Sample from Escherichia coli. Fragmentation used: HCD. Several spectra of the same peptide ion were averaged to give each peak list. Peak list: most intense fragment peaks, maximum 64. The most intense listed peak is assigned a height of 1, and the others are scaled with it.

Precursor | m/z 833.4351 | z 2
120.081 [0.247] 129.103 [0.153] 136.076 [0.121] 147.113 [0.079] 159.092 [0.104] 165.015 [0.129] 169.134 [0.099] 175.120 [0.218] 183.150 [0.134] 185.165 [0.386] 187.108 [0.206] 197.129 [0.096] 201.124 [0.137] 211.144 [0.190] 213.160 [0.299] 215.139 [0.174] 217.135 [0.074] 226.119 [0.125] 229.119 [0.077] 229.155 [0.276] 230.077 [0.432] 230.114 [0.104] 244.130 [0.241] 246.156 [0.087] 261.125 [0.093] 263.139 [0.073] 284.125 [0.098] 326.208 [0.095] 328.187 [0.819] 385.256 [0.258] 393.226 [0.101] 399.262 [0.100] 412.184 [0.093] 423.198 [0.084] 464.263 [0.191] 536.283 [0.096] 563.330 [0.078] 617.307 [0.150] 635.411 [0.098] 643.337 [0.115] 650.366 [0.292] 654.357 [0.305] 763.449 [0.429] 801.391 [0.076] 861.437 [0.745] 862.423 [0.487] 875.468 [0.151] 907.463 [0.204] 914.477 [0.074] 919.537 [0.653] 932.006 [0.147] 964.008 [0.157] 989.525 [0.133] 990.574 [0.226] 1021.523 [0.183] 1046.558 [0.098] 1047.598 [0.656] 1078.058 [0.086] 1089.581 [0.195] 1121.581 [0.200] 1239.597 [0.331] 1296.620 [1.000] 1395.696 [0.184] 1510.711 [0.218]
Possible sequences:
1. VLDVGC[+31.9898]GAGVLSVAFAR	very strong
Mods: dioxidation on C6 | Elemental formula: C72H120N20O23S | Calculated monoisotopic mass: 1664.8556 Da | Backbone bonds with an ion: 12 of 16 | Protein match: Ribosomal RNA small subunit methyltransferase C (rsmC, P39406) | Order not fixed by the main ion series: V1-L2, V4-C6, G9-V10
Fragment ions: 175.120 = y1; 246.156 = y2; 393.226 = y3; 464.263 = y4; 563.330 = y5; 650.366 = y6; 763.449 = y7; 919.537 = y9; 990.574 = y10; 1047.598 = y11; 213.160 = b2; 328.187 = b3; 185.165 = a2; 399.262 = int(VLSV); 120.081 = immonium F